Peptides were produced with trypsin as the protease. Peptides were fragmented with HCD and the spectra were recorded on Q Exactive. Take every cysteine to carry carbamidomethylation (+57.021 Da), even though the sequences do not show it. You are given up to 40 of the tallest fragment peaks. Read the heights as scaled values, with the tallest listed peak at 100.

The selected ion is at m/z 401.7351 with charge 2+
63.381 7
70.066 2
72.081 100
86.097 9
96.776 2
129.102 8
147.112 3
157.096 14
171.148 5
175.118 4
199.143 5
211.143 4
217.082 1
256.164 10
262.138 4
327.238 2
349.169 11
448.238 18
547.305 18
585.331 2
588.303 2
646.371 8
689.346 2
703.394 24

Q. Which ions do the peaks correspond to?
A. 147.112 y1 +K; 262.138 y2 +D; 349.169 y3 +S; 448.238 y4 +V; 547.305 y5 +V; 646.371 y6 +V; 703.394 y7 +G; 157.096 b2 +VG; 256.164 b3 +V; 129.102 a2; 171.148 internal-VV-CO; 199.143 internal-VV; 72.081 imm(V)

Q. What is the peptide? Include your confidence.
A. VGVVVSDK, 99%

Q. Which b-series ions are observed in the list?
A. b2 and b3.

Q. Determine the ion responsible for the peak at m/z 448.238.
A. m/z 448.238 corresponds to y4, i.e. the last 4 residues (VSDK), charge 1+.

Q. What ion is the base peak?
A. The identity of the m/z 72.081 peak is imm(V): the immonium ion of valine.

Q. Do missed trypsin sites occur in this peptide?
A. It has none.